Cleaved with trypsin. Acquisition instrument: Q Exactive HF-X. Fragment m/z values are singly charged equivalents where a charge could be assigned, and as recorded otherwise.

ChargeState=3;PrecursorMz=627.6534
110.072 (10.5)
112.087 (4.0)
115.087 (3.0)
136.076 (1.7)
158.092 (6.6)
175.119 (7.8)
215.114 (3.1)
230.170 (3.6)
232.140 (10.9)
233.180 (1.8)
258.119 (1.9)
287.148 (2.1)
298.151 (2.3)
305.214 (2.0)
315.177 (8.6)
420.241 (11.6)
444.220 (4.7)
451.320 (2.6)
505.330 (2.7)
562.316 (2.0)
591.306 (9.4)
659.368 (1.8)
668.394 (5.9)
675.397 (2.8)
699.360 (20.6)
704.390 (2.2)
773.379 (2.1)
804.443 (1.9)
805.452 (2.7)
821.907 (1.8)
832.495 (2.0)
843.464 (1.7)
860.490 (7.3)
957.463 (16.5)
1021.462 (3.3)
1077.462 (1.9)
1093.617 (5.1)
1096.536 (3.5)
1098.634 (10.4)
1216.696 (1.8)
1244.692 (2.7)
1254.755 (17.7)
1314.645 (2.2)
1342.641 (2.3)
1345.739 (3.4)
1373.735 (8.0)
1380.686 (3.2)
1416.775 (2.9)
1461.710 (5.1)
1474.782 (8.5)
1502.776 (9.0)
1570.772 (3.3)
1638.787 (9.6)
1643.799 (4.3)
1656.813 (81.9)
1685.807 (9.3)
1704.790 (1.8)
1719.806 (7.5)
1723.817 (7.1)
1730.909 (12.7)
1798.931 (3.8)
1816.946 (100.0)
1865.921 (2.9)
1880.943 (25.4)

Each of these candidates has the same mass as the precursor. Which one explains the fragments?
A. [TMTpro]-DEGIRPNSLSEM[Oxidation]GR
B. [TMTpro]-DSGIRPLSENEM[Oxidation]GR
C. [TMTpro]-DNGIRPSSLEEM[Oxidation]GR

Option C.

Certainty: very high
Fragment ions:
mz,ion
112.087,Imm-R-NH3
158.092,y1-NH3
175.119,y1
215.114,y2-NH3
232.140,y2
305.214,intact tag
315.177,y3-CH4SO
420.241,b1
444.220,y4-CH4SO
591.306,b3
704.390,b4
773.379,y7-CH4SO
832.495,a5
843.464,b5-NH3
860.490,b5
957.463,y9-CH4SO
1021.462,y9
1216.696,a9
1244.692,b9
1345.739,a10
1373.735,b10
1461.710,y13
1474.782,a11
1502.776,b11
1880.943,precursor